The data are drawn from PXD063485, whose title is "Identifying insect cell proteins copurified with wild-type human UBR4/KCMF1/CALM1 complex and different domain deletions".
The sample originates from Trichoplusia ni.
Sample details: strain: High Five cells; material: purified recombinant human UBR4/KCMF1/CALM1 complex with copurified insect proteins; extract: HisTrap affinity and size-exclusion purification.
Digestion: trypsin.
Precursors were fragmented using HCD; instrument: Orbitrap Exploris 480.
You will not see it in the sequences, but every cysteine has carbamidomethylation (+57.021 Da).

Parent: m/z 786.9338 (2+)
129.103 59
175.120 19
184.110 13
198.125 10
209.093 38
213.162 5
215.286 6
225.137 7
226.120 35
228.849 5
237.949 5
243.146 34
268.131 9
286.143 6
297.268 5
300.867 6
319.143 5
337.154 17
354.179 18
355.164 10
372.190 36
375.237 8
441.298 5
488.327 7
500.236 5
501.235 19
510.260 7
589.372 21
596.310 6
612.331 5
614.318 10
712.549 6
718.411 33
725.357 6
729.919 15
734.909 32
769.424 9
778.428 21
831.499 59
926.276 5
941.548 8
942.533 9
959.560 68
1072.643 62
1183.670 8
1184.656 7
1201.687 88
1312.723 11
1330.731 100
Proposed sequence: NKEELQLETLSIR, probability 99%
Chemical formula: C67H117N19O24
Calculated mass: 1571.8519 Da
Precursor error: +0.7 ppm
Cleavages seen: 11 of 12
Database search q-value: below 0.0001
Protein match: Small nuclear ribonucleoprotein Sm D1 (LOC113492379, A0A7E5VBJ7)
Explained peaks:
- y1, 175.120
- b2-H2O, 225.137
- b2-NH3, 226.120
- b2, 243.146
- b3-H2O, 354.179
- b3-NH3, 355.164
- b3, 372.190
- y3, 375.237
- y4, 488.327
- internal EELQ, 500.236
- b4, 501.235
- y5, 589.372
- b5-H2O, 596.310
- b5, 614.318
- y6, 718.411
- b6-NH3, 725.357
- y12^2, 729.919
- precursor-NH3^2, 778.428
- y7, 831.499
- y8-H2O, 941.548
- y8-NH3, 942.533
- y8, 959.560
- y9, 1072.643
- y10-H2O, 1183.670
- y10-NH3, 1184.656
- y10, 1201.687
- y11-H2O, 1312.723
- y11, 1330.731